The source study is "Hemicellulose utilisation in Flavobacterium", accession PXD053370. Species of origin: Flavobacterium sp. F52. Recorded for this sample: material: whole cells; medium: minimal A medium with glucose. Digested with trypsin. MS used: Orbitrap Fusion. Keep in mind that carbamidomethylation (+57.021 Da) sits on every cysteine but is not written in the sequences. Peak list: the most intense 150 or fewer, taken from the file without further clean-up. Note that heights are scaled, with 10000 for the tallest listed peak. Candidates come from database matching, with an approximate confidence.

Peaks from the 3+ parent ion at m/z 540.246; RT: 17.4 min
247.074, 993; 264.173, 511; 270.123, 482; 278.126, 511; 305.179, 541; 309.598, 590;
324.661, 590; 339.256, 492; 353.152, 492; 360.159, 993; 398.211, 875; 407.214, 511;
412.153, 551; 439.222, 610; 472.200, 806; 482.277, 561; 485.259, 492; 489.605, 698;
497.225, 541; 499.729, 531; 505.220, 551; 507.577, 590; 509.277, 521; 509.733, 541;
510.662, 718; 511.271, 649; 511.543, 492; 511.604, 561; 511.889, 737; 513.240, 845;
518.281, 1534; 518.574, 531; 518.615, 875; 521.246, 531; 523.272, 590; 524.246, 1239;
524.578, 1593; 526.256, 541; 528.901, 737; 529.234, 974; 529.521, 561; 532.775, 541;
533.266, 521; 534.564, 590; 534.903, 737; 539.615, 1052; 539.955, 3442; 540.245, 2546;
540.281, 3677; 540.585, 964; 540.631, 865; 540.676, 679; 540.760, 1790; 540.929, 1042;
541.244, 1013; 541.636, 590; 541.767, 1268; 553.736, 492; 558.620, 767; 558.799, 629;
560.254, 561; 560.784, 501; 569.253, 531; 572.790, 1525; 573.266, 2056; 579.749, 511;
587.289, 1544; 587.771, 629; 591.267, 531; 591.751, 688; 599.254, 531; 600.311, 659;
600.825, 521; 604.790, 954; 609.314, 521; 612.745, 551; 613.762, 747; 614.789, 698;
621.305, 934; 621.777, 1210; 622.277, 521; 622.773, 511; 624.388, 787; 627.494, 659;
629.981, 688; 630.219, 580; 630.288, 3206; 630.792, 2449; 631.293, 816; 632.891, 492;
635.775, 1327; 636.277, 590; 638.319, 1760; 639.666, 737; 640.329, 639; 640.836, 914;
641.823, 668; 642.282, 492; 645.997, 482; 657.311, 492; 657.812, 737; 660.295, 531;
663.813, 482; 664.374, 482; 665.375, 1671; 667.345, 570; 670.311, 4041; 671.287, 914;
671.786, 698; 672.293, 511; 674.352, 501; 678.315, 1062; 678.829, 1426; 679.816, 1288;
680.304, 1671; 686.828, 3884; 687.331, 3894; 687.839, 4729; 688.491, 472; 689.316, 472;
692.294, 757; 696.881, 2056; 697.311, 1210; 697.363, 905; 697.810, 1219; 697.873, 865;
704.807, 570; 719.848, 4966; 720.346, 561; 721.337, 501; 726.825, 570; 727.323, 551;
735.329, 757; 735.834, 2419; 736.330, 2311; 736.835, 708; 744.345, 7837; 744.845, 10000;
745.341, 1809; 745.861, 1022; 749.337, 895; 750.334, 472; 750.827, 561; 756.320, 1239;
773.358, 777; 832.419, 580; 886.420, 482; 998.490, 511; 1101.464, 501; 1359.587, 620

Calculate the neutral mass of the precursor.
The neutral mass is 1617.716 Da, from (m/z − 1.00728) × 3.

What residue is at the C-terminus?
Residue: lysine (K).

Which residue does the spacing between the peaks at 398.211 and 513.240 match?
The interval measures 115.029 and matches aspartate (D), residue mass 115.027.

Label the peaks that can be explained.
b2 at 247.07 | b3 at 360.16 | y3 at 398.21 | y8(2+) at 499.73 | y4 at 513.24 | precursor-17(3+) at 534.56 | precursor-17(3+)+i at 534.90 | precursor(3+) at 540.25 | y9(2+) at 573.27 | y10-17(2+) at 621.78 | y10-17(2+)+i at 622.28 | y10-17(2+)+2i at 622.77 | y10(2+) at 630.29 | y10(2+)+i at 630.79 | y10(2+)+2i at 631.29 | y5 at 642.28 | b11-17(2+) at 671.29 | b11-17(2+)+i at 671.79 | b11-17(2+)+2i at 672.29 | y11-17(2+) at 678.32 | y11(2+) at 686.83 | y11(2+)+i at 687.33 | y11(2+)+2i at 687.84 | y12-18(2+) at 735.33 | y12-17(2+) at 735.83 | y12-17(2+)+i at 736.33 | y12-17(2+)+2i at 736.84 | y12(2+) at 744.35 | y12(2+)+i at 744.85 | y12(2+)+2i at 745.34 | y6 at 756.32

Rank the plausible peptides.
MDLNFNKNEDHNK
Assignment confidence: 99%